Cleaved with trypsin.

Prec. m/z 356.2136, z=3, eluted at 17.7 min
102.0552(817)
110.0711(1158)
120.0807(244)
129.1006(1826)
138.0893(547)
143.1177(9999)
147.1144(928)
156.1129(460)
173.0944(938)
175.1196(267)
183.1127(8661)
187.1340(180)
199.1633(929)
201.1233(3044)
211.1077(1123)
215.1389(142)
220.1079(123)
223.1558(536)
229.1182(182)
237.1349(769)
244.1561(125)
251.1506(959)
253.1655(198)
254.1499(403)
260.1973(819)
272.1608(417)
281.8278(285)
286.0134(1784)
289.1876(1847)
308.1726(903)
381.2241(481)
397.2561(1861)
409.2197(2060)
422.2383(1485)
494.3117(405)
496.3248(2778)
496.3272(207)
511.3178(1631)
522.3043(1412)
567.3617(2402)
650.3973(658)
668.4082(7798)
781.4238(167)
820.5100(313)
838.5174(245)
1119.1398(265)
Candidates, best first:
* EVGITAVHIK | secure, 99%
Mods: none | Calculated mass: 1065.6182 Da | Precursor error: +0.7 ppm | Bonds covered: 7 of 9 | Stretches of unproven order: E1-V2, G3-I4
Annotated peaks:
102.0552 a1
110.0711 imm H
129.1006 y1-H2O
147.1144 y1
201.1233 a2
211.1077 b2-H2O
229.1182 b2
254.1499 internal GIT-H2O
260.1973 y2
272.1608 internal GIT
308.1726 internal AVH
397.2561 y3
409.2197 internal TAVH
496.3248 y4
567.3617 y5
650.3973 y6-H2O
668.4082 y6
820.5100 y8-H2O
838.5174 y8